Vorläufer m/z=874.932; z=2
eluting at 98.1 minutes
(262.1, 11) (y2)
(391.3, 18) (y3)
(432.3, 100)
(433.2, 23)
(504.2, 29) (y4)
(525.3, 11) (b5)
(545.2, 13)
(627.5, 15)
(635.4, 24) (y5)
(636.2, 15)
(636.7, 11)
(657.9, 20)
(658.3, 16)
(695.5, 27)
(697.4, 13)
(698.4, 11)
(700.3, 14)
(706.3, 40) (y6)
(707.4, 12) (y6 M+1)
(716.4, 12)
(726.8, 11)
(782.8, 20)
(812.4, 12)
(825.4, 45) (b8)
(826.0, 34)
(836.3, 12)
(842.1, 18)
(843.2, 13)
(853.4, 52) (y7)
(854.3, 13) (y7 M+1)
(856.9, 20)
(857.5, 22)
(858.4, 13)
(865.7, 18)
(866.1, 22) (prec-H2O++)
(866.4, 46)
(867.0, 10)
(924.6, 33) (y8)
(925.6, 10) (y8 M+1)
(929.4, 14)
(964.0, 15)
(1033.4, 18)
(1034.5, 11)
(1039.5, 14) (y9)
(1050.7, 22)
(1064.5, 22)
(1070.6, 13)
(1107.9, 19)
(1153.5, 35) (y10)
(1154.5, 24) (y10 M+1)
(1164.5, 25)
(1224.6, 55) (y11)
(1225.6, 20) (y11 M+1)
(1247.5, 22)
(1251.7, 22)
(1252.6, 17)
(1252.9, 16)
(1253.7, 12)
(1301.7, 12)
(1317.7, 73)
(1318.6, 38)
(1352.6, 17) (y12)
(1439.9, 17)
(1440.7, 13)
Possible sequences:
#1 VPLSQANDAFAMIESR 0.99
Mods: none; Calculated monoisotopic mass: 1747.8563 Da; Bonds covered: 11 of 15; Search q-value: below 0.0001; Protein match: Enoyl reductase (ER) domain-containing protein (AB1Y20_000384, A0AB34K8X8); Position in protein: 325-340; Precursor neutral mass: 1747.849 Da; Order not shown by the fragments: V1-S4, S15-R16

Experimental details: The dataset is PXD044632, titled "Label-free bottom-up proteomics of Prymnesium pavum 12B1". Source species: Prymnesium parvum. Digestion was done with trypsin. Setup: Orbitrap Fusion, CID. Fragment m/z values are accurate only to about 0.5.